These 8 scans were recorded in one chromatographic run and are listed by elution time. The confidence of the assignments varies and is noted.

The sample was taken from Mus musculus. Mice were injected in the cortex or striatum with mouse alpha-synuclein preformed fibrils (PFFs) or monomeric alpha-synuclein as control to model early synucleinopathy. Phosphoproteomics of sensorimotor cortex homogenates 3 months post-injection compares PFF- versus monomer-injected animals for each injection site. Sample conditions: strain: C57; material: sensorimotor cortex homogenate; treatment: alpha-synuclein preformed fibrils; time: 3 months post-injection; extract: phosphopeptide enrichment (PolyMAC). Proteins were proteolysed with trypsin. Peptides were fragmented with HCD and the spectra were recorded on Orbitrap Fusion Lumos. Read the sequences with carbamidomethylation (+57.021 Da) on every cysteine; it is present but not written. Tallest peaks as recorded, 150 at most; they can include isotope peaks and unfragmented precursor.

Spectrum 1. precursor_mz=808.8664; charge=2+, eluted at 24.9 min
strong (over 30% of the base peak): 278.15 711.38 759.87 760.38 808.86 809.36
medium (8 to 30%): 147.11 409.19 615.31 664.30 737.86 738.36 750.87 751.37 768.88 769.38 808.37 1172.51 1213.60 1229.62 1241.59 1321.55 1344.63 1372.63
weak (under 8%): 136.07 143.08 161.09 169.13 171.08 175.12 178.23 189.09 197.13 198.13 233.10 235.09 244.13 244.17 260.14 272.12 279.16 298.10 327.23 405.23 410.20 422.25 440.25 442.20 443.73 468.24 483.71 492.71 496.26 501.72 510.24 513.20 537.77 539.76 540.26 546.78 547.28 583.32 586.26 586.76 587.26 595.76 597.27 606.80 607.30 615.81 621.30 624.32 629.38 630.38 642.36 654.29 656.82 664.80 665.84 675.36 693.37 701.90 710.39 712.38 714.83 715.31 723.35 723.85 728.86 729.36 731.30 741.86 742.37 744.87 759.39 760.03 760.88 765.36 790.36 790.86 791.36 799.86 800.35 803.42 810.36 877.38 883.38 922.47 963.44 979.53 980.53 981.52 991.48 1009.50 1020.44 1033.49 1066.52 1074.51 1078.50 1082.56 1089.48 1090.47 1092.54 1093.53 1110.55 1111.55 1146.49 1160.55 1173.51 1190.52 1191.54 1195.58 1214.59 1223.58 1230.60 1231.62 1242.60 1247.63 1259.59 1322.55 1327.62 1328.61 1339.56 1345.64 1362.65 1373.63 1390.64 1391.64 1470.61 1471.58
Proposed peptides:
#1 TSTPVRS(ph)PGGSTMMK 99%
Bonds covered: 9 of 14; Taxon: Mus musculus
Peaks accounted for: 147.11 y1, 278.15 y2, 409.19 y3, 510.24 y4, 597.27 y5, 654.29 y6, 664.30 y12++, 714.83 y13++, 189.09 b2, 642.36 b6, 1020.44 b10, 1339.56 b13, 1470.61 b14, 260.14 y2-H2O, 790.36 y8-H2O, 877.38 y9-H3PO4, 1033.49 y10-H3PO4, 1229.62 y12-H3PO4, 615.31 y12-H3PO4++, 665.84 y13-H3PO4++, 171.08 b2-H2O, 272.12 b3-H2O, 468.24 b5-H2O, 711.38 b7-H3PO4, 791.36 b7-H2O, 922.47 b10-H3PO4, 501.72 b10-H2O++, 1009.50 b11-H3PO4, 1089.48 b11-H2O, 1110.55 b12-H3PO4, 1190.52 b12-H2O, 595.76 b12-H2O++, 1241.59 b13-H3PO4, 1321.55 b13-H2O, 621.30 b13-H3PO4++, 1372.63 b14-H3PO4, 161.09 a2, 759.87 p-H3PO4++, 799.86 p-H2O++, 808.86 p++, 169.13 internal-PV-CO, 197.13 internal-PV, 233.10 internal-TM, 279.16 y2 isotope, 410.20 y3 isotope, 615.81 y12-H3PO4++ isotope, 664.80 y12++ isotope, 712.38 b7-H3PO4 isotope, 760.38 p-H3PO4++ isotope, 800.35 p-H2O++ isotope, 809.36 p++ isotope, 1090.47 b11-H2O isotope, 1111.55 b12-H3PO4 isotope, 1242.60 b13-H3PO4 isotope, 1322.55 b13-H2O isotope, 1373.63 b14-H3PO4 isotope

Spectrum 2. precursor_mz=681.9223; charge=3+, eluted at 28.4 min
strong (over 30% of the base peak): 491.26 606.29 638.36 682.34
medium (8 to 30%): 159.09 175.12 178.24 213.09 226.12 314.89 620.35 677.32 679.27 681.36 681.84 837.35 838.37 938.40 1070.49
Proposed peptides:
#1 AKS(ph)PSS(ph)DSWTCADASTGR 25%
#2 AKS(ph)PS(ph)SDSWTCADASTGR 25%
#3 AKS(ph)PSSDS(ph)WTCADASTGR 20%
#4 AKSPS(ph)S(ph)DSWTCADASTGR 5%
#5 something else 25%
Peaks accounted for under the best match: 175.12 y1, 491.26 y5, 606.29 y6, 677.32 y7, 837.35 y8, 938.40 y9, 159.09 immonium W

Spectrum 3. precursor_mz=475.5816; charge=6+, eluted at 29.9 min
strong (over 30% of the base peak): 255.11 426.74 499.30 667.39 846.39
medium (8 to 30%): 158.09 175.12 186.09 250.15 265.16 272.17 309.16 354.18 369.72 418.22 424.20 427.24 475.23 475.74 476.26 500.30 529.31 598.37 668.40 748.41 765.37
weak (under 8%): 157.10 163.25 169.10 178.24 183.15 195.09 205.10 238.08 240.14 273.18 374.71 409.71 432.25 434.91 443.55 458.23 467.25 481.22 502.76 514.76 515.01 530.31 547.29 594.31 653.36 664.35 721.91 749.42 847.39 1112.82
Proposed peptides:
#1 GHSAQIAKPIRPGQHPAAS(ph)PTHPGTVR 70%
#2 GHSAQIAKPIRPGQHPAASPT(ph)HPGTVR 15%
#3 GHS(ph)AQIAKPIRPGQHPAASPTHPGTVR 5%
Taxon: Mus musculus
Peaks accounted for under the best match: 175.12 y1, 432.25 y4, 529.31 y5, 265.16 y5++, 424.20 y12+++, 195.09 b2, 481.22 b5, 594.31 b6, 158.09 y1-NH3, 467.25 y9-H3PO4++, 502.76 y10-H3PO4++, 530.31 y5 isotope

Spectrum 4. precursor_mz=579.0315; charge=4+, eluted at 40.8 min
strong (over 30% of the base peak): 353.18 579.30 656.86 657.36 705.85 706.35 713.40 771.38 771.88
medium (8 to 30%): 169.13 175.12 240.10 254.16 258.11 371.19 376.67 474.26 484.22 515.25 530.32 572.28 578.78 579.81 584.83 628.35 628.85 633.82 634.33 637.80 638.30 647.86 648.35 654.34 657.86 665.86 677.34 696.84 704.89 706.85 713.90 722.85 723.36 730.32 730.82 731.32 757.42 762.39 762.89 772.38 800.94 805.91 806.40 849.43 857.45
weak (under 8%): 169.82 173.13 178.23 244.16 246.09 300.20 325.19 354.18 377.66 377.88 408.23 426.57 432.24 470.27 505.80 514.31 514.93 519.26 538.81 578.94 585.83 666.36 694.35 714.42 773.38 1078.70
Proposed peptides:
#1 EQLMNSSLGSGTAS(ph)LRSNPKR 55%
#2 EQLMNSSLGSGTASLRS(ph)NPKR 40%
Taxon: Mus musculus
Peaks accounted for under the best match: 175.12 y1, 514.31 y4, 519.26 y8++, 633.82 y11++, 677.34 y12++, 705.85 y13++, 762.39 y14++, 805.91 y15++, 849.43 y16++, 258.11 b2, 371.19 b3, 470.27 y8-H3PO4++, 505.80 y9-H3PO4++, 584.83 y11-H3PO4++, 628.35 y12-H3PO4++, 656.86 y13-H3PO4++, 696.84 y13-H2O++, 713.40 y14-H3PO4++, 857.45 y17-H3PO4++, 240.10 b2-H2O, 353.18 b3-H2O, 484.22 b4-H2O, 246.09 internal-MN, 628.85 y12-H3PO4++ isotope, 634.33 y11++ isotope, 657.36 y13-H3PO4++ isotope, 657.86 y13-H3PO4++ 2nd isotope, 706.35 y13++ isotope, 706.85 y13++ 2nd isotope, 713.90 y14-H3PO4++ isotope, 762.89 y14++ isotope, 806.40 y15++ isotope

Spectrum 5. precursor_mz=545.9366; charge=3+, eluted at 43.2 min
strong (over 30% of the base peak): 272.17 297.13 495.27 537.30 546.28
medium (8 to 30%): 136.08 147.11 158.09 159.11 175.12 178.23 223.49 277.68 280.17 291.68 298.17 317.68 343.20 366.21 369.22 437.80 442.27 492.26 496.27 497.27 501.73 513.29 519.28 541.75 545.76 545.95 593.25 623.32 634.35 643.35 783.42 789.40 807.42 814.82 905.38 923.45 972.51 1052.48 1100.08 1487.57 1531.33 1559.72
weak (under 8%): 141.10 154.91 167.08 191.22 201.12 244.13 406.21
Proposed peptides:
#1 APSLPAPPPSGAPGS(ph)PR 99%
Bonds covered: 8 of 16; Taxon: Mus musculus
Peaks accounted for: 175.12 y1, 272.17 y2, 593.25 y5, 297.13 y5++, 905.38 y9, 501.73 y10++, 369.22 b4, 537.30 b6, 634.35 b7, 972.51 b11, 158.09 y1-NH3, 495.27 y5-H3PO4, 623.32 y7-H3PO4, 807.42 y9-H3PO4, 519.28 b6-H2O, 141.10 a2, 201.12 internal-SL, 280.17 internal-PSL-H2O, 298.17 internal-PSL

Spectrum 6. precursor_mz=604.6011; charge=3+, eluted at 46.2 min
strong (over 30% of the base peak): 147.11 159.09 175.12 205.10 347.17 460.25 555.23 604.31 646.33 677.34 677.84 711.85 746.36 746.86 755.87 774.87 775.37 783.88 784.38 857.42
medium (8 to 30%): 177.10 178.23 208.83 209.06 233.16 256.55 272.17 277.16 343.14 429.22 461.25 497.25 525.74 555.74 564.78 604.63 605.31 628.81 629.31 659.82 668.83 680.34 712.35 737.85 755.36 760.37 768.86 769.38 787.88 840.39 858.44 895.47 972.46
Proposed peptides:
#1 FGSS(ph)PQRDPNWIGDR 98%
Bonds covered: 11 of 14; Taxon: Mus musculus
Peaks accounted for: 175.12 y1, 347.17 y3, 460.25 y4, 646.33 y5, 760.37 y6, 857.42 y7, 429.22 y7++, 972.46 y8, 564.78 y9++, 628.81 y10++, 677.34 y11++, 205.10 b2, 668.83 y11-NH3++, 711.85 y12-H3PO4++, 755.36 y13-H3PO4++, 783.88 y14-H3PO4++, 177.10 a2, 497.25 internal-PQRD, 159.09 immonium W, 461.25 y4 isotope, 629.31 y10++ isotope, 677.84 y11++ isotope, 712.35 y12-H3PO4++ isotope, 755.87 y13-H3PO4++ isotope, 784.38 y14-H3PO4++ isotope

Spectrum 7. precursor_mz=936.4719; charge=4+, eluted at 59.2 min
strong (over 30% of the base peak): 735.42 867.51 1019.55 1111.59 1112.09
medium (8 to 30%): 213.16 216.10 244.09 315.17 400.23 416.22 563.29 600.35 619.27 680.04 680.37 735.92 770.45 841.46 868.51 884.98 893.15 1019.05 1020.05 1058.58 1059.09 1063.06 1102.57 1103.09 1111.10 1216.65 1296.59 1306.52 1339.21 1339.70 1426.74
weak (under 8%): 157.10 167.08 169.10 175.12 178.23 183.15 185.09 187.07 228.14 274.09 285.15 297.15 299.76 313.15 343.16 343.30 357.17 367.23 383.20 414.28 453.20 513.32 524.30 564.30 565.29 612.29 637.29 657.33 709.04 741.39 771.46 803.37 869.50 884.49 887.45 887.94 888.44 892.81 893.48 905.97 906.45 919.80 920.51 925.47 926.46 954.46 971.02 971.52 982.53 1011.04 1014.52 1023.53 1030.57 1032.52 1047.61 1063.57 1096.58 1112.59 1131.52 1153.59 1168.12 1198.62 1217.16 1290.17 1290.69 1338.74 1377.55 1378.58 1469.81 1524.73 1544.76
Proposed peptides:
#1 GEGVSQVGPGTPPAPES(ph)PRKPISGVQGNDPGISLPQR 35%
#2 GEGVSQVGPGT(ph)PPAPESPRKPISGVQGNDPGISLPQR 35%
#3 GEGVS(ph)QVGPGTPPAPESPRKPISGVQGNDPGISLPQR 20%
Taxon: Mus musculus
Peaks accounted for under the best match: 175.12 y1, 400.23 y3, 513.32 y4, 600.35 y5, 770.45 y7, 867.51 y8, 982.53 y9, 1096.58 y10, 1153.59 y11, 1058.58 y20++, 925.47 y26+++, 187.07 b2, 244.09 b3, 343.16 b4, 657.33 b7, 383.20 y3-NH3, 1290.17 y25-H3PO4++, 216.10 a3, 315.17 a4, 285.15 internal-QVG, 313.15 internal-GPGT, 868.51 y8 isotope, 1059.09 y20++ isotope

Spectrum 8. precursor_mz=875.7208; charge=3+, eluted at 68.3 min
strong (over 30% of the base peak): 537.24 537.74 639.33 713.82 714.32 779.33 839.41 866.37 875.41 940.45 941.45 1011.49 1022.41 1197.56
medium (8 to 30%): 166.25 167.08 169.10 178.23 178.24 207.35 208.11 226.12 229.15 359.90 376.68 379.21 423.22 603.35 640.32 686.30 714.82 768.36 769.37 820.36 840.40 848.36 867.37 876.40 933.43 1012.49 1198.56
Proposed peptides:
#1 ET(ph)AAAHQASSSPPIDAATAEPYGFR 45%
#2 ETAAAHQASSS(ph)PPIDAATAEPYGFR 30%
#3 ETAAAHQASS(ph)SPPIDAATAEPYGFR 10%
#4 ETAAAHQAS(ph)SSPPIDAATAEPYGFR 5%
Taxon: Mus musculus
Peaks accounted for under the best match: 639.33 y5, 839.41 y7, 940.45 y8, 1011.49 y9, 1197.56 y11, 423.22 internal-PPID, 941.45 y8 isotope, 1198.56 y11 isotope